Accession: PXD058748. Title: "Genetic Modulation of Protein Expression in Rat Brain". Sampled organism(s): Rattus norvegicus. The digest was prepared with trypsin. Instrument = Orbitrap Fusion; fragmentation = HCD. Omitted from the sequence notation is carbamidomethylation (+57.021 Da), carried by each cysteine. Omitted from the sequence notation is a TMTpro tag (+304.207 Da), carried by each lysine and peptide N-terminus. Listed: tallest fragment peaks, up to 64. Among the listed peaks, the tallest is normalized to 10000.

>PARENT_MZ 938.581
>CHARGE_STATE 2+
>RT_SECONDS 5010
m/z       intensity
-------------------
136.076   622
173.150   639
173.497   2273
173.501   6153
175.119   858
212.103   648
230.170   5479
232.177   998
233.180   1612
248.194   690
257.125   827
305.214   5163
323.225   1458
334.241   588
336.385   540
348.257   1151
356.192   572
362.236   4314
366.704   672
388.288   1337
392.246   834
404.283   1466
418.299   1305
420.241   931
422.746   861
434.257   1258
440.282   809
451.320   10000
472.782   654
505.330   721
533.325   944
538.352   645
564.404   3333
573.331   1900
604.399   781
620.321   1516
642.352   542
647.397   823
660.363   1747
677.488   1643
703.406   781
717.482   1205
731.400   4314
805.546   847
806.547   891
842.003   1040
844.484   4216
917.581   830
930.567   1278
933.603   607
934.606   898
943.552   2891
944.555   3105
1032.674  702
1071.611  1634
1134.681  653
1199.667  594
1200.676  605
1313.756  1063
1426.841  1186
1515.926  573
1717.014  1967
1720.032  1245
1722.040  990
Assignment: GPNSALVQQLIK [99%]
Elemental formula: C72[13C]14H148N18[15N]4O23
Calculated mass: 1875.1439 Da
Matched intensity: 48%
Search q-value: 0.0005
Source protein: Protein phosphatase 6, regulatory subunit 3 (Ppp6r3, A0ABK0LZ23)
Position in protein: 475-486
Protein's organism: Rattus norvegicus
Measured neutral mass: 1875.147 Da
Order not fixed by the main ion series: P2-N3
Explained peaks: 305.214: whole tag, 334.241: a1, 356.192: int VQQ, 362.236: b1, 451.320: y1, 564.404: y2, 573.331: b3, 642.352: b4-H2O, 660.363: b4, 677.488: y3, 703.406: a5, 731.400: b5, 805.546: y4, 844.484: b6, 933.603: y5, 943.552: b7, 944.555: b7 isotope, 1032.674: y6, 1071.611: b8, 1199.667: b9, 1200.676: b9 isotope